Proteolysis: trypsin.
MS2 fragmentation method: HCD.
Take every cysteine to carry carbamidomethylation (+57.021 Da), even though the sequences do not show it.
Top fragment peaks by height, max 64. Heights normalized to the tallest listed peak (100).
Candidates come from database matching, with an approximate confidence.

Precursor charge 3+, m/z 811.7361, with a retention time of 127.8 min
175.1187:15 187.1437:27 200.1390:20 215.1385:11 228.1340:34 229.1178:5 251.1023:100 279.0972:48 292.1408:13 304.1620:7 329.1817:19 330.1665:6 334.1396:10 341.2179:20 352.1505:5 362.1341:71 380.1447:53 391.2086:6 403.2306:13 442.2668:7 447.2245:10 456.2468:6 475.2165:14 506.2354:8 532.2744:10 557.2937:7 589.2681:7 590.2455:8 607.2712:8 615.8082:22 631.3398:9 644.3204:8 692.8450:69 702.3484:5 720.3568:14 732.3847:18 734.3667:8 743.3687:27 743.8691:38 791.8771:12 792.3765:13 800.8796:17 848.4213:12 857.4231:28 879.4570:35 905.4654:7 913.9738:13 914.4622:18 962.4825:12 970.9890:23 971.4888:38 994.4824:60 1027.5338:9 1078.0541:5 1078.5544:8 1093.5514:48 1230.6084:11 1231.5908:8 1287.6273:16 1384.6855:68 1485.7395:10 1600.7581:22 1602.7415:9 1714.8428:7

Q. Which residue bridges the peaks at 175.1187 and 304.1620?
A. The spacing comes out at 129.0433. That corresponds to glutamate (E), residue mass 129.0426.

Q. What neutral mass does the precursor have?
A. Neutral mass: 2432.186 Da; formula: (m/z − 1.00728) × 3.

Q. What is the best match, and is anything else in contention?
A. DYTINLIDTPGHVDFTVEVER (secure)

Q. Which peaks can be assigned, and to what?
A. 175.1187 y_1, 187.1437 int(TI-CO), 200.1390 int(IN-CO), 215.1385 int(TI), 228.1340 int(IN), 229.1178 int(ID), 251.1023 a_2, 279.0972 b_2, 292.1408 int(PGH), 304.1620 y_2, 329.1817 int(TIN), 330.1665 int(IDT), 341.2179 int(INL), 352.1505 a_3, 362.1341 b_3-H2O, 380.1447 b_3, 391.2086 int(PGHV), 403.2306 y_3, 442.2668 int(TINL), 456.2468 int(NLID), 475.2165 b_4-H2O, 506.2354 int(PGHVD), 532.2744 y_4, 590.2455 b_5-NH3, 607.2712 b_5, 615.8082 y_10²⁺, 631.3398 y_5, 644.3204 y_11²⁺, 692.8450 y_12²⁺, 702.3484 b_6-H2O, 720.3568 b_6, 732.3847 y_6, 734.3667 y_13-H2O²⁺, 743.3687 y_13²⁺, 743.8691 y_13²⁺ isotope, 791.8771 y_14-H2O²⁺, 792.3765 y_14-NH3²⁺, 800.8796 y_14²⁺, 848.4213 y_15-H2O²⁺, 857.4231 y_15²⁺, 879.4570 y_7, 913.9738 y_16²⁺, 962.4825 y_17-NH3²⁺, 970.9890 y_17²⁺, 971.4888 y_17²⁺ isotope, 994.4824 y_8, 1027.5338 y_18²⁺, 1078.0541 y_19²⁺, 1078.5544 y_19²⁺ isotope, 1093.5514 y_9, 1230.6084 y_10, 1287.6273 y_11, 1384.6855 y_12, 1485.7395 y_13, 1600.7581 y_14

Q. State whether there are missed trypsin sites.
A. Count: 0.